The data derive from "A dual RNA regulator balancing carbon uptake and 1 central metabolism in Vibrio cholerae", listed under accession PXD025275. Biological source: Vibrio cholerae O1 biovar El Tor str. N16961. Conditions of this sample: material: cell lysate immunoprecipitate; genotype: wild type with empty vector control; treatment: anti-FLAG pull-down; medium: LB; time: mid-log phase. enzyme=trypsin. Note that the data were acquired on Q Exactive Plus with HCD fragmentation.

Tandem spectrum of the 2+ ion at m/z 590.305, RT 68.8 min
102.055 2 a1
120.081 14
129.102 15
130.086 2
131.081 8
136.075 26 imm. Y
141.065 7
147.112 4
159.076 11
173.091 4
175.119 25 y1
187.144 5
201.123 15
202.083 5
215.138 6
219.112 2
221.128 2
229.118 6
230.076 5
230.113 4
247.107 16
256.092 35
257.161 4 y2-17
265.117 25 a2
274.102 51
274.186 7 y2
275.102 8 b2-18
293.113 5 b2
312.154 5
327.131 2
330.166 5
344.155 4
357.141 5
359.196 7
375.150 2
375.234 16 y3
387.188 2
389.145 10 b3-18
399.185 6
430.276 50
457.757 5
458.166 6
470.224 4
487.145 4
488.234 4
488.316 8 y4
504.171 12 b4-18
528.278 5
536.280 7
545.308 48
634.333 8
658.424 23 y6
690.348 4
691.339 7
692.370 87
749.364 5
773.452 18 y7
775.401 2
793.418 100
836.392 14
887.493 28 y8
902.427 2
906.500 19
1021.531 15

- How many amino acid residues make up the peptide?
  The peptide is 10 residues long.

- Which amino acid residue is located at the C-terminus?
  Arginine, i.e. R.

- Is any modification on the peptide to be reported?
  No, none.

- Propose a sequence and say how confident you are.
  EYNDLGITVR (high)